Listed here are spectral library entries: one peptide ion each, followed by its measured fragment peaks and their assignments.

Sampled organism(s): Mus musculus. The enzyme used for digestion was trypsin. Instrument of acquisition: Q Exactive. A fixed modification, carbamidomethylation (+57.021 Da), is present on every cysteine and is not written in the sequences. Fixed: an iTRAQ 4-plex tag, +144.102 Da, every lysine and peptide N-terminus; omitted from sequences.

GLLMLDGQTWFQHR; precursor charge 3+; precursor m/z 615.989
110.071 75 imm H
120.081 27 imm F
130.065 7
136.076 15
145.109 16 cleaved tag
159.092 24 imm W
167.093 11
169.134 9
175.119 21 y(1)+
195.088 53
197.129 6
212.103 8
228.183 10
234.099 8
240.134 8
245.154 8
246.099 11
264.109 18
282.120 21
291.215 59
312.156 8
312.178 9 y(2)+
315.215 20 b(2)+
344.222 7
362.252 22
377.193 9
388.268 100
395.204 9
400.304 12 a(3)+
402.211 7
404.299 16
405.303 18
428.299 55 b(3)+
440.236 12 y(3)+
476.296 8
489.316 8
491.291 8
514.277 6
519.346 12
530.313 7
531.345 10 a(4)+
540.328 7
542.273 8
559.340 41 b(4)+
560.300 8
570.320 8
576.348 12
587.305 31 y(4)+
590.363 8
599.372 9
602.328 15
628.319 6
630.322 43
672.425 9 b(5)+
689.432 12
706.867 11
743.407 23
773.385 20 y(5)+
786.487 9
787.450 13 b(6)+
836.502 7
856.494 7
857.425 7
874.433 16 y(6)+
Confidence: very strong